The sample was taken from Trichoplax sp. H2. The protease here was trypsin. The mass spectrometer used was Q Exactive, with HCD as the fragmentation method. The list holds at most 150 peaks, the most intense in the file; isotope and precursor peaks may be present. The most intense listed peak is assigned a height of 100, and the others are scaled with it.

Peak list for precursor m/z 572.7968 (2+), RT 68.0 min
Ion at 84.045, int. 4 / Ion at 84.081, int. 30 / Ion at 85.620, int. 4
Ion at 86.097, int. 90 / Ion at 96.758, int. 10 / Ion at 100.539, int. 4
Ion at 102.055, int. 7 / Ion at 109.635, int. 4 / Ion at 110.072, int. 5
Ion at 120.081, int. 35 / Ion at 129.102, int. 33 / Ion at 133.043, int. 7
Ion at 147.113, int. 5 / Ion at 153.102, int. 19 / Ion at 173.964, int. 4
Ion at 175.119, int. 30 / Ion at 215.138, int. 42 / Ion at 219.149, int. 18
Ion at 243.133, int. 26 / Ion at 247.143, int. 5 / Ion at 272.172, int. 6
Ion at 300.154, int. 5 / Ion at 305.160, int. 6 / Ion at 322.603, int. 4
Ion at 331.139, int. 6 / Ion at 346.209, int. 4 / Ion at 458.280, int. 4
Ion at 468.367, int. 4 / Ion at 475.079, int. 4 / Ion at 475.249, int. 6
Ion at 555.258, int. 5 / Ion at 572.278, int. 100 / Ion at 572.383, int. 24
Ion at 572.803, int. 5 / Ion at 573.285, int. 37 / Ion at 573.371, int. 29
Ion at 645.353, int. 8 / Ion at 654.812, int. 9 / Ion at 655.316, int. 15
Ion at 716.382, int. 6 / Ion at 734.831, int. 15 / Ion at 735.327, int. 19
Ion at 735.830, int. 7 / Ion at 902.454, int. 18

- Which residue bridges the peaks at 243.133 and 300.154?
  The step is 57.021; glycine (G) has residue mass 57.021 and matches it.

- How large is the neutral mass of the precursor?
  1143.579 Da, where the mass equals 2 times (m/z − 1.00728).

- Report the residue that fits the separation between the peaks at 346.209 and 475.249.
  gap=129.040; residue=glutamate (E); residue mass=129.043

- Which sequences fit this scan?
  IEGEAAVEQAK (firm)

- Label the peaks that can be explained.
  84.045 (imm. E-18), 84.081 (imm. K-17), 86.097 (imm. L/I), 102.055 (imm. E), 129.102 (y1-18), 147.113 (y1), 215.138 (a2), 243.133 (b2), 300.154 (b3), 346.209 (y3), 475.249 (y4), 645.353 (y6), 902.454 (y9)

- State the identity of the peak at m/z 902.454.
  m/z 902.454 is y9: the last 9 residues (GEAAVEQAK), charge 1+.

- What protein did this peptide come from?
  Major vault protein (TRIADDRAFT_64160, B3S4E2, Trichoplax adhaerens), residues 729 to 739.